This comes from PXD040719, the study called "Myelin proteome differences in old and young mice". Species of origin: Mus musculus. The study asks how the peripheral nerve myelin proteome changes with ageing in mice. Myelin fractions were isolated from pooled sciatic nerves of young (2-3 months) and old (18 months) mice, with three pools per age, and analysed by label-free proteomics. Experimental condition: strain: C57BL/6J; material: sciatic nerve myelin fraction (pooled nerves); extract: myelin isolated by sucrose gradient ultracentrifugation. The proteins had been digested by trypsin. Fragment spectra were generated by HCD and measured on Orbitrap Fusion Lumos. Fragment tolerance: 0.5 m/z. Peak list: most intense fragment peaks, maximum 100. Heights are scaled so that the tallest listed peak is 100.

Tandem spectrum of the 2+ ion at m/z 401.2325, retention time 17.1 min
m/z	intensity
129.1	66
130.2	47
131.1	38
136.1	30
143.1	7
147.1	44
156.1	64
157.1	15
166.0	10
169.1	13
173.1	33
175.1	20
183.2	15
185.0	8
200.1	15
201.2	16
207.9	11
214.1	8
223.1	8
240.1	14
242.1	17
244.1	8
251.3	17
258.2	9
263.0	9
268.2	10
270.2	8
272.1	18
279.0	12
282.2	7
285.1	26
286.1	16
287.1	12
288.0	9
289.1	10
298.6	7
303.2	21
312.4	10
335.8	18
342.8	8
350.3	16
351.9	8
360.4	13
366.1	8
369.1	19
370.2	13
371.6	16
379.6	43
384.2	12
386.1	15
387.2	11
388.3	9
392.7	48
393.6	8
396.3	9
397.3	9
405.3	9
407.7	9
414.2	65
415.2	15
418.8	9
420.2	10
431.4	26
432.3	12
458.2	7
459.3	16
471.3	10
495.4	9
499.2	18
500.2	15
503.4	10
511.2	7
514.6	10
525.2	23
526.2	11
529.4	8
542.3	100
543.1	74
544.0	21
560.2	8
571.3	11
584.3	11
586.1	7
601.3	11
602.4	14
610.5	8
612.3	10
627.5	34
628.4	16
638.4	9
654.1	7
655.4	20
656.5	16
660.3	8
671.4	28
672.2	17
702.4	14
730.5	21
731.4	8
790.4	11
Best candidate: EAAVQRK
Match confidence: very likely
Other contenders: nothing close
Theoretical neutral mass: 800.4505 Da | Share of listed intensity explained: 18% | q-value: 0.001 | Protein's organism: Mus musculus | Neutral mass: 800.450 Da | Residues the ladder does not order: E1-A2, V4-Q5
Peak identities: y1-18 (129.1) | y1 (147.1) | a2 (173.1) | a3 (244.1) | b3 (272.1) | y2-18 (285.1) | y2 (303.2) | y3-17 (414.2) | y3-17 isotope (415.2) | b5 (499.2) | y5 (601.3)